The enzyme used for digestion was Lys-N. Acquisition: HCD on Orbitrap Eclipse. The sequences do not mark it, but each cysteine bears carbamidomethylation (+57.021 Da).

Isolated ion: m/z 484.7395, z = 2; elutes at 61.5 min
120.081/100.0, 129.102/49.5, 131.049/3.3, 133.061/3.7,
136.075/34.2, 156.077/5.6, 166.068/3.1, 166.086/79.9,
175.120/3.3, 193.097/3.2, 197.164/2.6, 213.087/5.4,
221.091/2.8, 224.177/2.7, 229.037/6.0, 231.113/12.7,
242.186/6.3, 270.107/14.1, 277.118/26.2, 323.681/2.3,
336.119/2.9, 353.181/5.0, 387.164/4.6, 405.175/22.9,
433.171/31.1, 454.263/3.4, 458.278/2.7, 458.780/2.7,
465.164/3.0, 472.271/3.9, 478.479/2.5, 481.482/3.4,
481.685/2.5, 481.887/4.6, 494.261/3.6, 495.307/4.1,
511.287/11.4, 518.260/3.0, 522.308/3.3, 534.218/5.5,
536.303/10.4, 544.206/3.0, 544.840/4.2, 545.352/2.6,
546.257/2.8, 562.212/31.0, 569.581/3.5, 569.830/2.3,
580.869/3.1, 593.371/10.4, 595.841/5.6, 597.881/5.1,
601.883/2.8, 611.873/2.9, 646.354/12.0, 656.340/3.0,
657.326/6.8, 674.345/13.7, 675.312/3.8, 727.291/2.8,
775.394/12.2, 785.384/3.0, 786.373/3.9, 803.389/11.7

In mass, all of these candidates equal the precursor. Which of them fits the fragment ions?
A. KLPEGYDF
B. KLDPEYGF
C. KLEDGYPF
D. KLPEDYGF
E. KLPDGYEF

E - KLPDGYEF.

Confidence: 0.99
Ion assignments: 120.08 [immonium F], 166.09 [y1], 136.08 [immonium Y], 433.17 [int(PDGY)], 562.21 [int(PDGYE)], 277.12 [y2-H2O], 270.11 [int(PDG)], 674.35 [b6], 775.39 [a7], 646.35 [a6], 803.39 [b7], 511.29 [b5], 657.33 [b6-NH3], 242.19 [b2], 213.09 [int(PD)], 786.37 [b7-NH3], 494.26 [b5-NH3], 454.26 [b4], 193.10 [int(GY-CO)], 656.34 [b6-H2O], 785.38 [b7-H2O], 336.12 [int(DGY)], 727.29 [y6], 221.09 [int(GY)], 224.18 [b2-H2O]